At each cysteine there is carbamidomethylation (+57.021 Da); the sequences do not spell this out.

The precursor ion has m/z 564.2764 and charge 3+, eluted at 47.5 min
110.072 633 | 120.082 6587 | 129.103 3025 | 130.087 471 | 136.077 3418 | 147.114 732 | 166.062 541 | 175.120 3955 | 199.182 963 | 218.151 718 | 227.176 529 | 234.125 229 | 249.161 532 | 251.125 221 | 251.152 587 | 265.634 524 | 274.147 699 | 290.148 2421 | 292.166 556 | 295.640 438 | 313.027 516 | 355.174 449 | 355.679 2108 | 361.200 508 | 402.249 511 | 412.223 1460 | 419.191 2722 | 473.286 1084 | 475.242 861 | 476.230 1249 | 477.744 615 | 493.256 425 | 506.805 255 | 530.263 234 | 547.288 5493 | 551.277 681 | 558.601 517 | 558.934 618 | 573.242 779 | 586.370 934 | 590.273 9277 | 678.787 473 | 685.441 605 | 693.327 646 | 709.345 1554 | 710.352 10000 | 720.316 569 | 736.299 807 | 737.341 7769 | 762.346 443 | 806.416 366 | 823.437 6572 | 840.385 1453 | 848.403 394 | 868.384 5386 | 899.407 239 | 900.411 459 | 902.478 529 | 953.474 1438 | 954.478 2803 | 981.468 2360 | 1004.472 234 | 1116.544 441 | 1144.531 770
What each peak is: 120.08 (immonium F), 136.08 (immonium Y), 175.12 (y1), 265.63 (y4-NH3++), 274.15 (y4++), 290.15 (y2), 292.17 (YK internal), 295.64 (b5++), 355.68 (y5++), 361.20 (b3), 412.22 (y6++), 419.19 (y3), 476.23 (b4), 477.74 (y7++), 530.26 (y4-NH3), 547.29 (y4), 551.28 (y8++), 558.60 (p-NH3+++), 558.93 (p-NH3+++ iso1), 573.24 (b5-NH3), 590.27 (b5), 693.33 (y5-NH3), 709.35 (a6), 710.35 (y5), 720.32 (b6-NH3), 737.34 (b6), 806.42 (y6-NH3), 823.44 (y6), 840.39 (a7), 868.38 (b7), 953.47 (a8), 954.48 (y7), 981.47 (b8), 1116.54 (a9), 1144.53 (b9)
Hits:
- RGFN[Deamidated]NFMLYKEDR (0.50)
- RGFNN[Deamidated]FMLYKEDR (0.45)
Too few site-determining ions to place the modification firmly.
Taxon: Homo sapiens
Neutral mass: 1689.807 Da

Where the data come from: Organism of origin: Homo sapiens. Proteins were proteolysed with trypsin. Fragmentation was done with HCD.